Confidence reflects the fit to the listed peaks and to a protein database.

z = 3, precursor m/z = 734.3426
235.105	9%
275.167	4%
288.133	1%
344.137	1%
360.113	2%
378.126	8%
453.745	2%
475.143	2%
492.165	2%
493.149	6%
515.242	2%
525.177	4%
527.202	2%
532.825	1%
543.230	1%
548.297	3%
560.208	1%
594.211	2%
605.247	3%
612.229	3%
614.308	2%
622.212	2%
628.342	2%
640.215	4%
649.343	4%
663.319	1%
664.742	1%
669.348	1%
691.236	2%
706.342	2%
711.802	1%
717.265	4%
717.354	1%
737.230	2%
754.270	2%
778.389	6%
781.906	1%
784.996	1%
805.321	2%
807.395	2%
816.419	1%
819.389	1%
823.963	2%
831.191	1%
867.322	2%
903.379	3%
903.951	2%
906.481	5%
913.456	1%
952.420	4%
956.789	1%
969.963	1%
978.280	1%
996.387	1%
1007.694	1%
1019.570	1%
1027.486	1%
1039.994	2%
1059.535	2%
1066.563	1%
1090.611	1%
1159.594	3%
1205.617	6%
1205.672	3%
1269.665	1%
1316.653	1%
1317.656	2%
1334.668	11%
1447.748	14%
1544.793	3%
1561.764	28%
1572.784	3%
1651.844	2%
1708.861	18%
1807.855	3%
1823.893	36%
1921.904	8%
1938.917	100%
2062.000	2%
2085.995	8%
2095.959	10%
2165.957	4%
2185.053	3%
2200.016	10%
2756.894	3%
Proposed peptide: DFDDFNLEDALKETSSVKQ
Confidence: firm
Lower-ranked matches: none in contention
Modifications: none; Chemical formula: C95H145N23O37; Theoretical neutral mass: 2200.0172 Da; Intensity explained: 73%; Backbone bonds with an ion: 15 of 18; Observed mass: 2200.006 Da
Annotation:
  235.105 a2
  275.167 y2
  360.113 b3-H2O
  378.126 b3
  453.745 y8 2+
  475.143 b4-H2O
  492.165 internal DDFN
  493.149 b4
  548.297 y5
  612.229 a5
  622.212 b5-H2O
  640.215 b5
  649.343 y6
  737.230 b6-NH3
  754.270 b6
  778.389 y7
  903.951 y16-NH3 2+
  906.481 y8
  969.963 y17 2+
  996.387 b8
  1019.570 y9
  1090.611 y10
  1205.617 y11
  1316.653 y12-H2O
  1317.656 y12-NH3
  1334.668 y12
  1447.748 y13
  1544.793 y14-NH3
  1561.764 y14
  1708.861 y15
  1823.893 y16
  1921.904 y17-NH3
  1938.917 y17
  2085.995 y18

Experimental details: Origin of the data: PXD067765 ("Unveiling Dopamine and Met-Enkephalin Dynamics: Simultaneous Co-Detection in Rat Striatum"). Sample origin: Rattus norvegicus. The spectra come from peptides that were not subjected to protease digestion. Measurements were performed with timsTOF Pro 2 as the instrument.